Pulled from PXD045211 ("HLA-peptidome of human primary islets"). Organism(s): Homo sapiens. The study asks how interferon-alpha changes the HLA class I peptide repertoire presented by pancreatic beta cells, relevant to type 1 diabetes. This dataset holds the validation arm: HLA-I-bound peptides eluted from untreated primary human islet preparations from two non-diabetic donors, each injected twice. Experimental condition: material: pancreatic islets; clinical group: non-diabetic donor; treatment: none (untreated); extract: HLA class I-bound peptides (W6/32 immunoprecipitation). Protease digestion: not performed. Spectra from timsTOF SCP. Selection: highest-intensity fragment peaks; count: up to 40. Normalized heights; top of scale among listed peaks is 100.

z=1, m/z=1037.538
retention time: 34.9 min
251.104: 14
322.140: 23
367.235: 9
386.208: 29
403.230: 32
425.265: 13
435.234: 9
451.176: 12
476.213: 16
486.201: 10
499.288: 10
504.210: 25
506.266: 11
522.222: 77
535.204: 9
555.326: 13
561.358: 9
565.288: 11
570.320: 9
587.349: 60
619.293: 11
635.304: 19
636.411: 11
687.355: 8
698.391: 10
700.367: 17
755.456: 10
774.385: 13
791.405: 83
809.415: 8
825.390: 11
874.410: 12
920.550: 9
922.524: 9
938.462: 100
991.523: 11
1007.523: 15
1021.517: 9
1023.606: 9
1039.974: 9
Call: SYAEALREV
Confidence in the match: 99%
Modified residues: none
Molecular formula: C45H72N12O16
Matched intensity: 49%
Bond coverage: 6 of 8
Observed mass: 1036.531 Da
Residues the ladder does not order: S1-Y2, E8-V9
Ion assignments:
- 403.230: y3
- 587.349: y5
- 251.104: b2
- 322.140: b3
- 451.176: b4
- 522.222: b5
- 635.304: b6
- 791.405: b7
- 499.288: y4-NH3
- 570.320: y5-NH3
- 698.391: y6-H2O
- 504.210: b5-H2O
- 774.385: b7-NH3